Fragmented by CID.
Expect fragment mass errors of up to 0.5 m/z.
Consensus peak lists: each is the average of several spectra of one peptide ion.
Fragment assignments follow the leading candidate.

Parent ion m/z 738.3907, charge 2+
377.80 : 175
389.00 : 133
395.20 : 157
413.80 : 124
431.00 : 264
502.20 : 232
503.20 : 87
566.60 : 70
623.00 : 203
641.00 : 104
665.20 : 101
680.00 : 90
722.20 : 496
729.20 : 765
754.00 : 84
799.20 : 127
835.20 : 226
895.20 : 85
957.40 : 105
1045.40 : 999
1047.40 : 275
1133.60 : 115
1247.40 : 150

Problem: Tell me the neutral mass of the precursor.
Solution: 1474.767 Da, which is the difference m/z − 1.00728 multiplied by 2.

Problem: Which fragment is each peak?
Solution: y3+ at 389.00; y4+ at 502.20; y5+ at 665.20; y6+ at 722.20; y7+ at 835.20; y9+ at 1045.40; y10++ at 566.60; b5+ at 431.00; b7+ at 641.00; b8+ at 754.00; b5-NH3+ at 413.80; b7-H2O+ at 623.00; parent-H2O++ at 729.20; y4+ isotope at 503.20

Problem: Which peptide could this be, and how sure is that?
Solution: NDGGSPIIGYIIEK
Certainty: 0.99
Could also be: none

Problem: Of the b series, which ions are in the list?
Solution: b5, b7 and b8.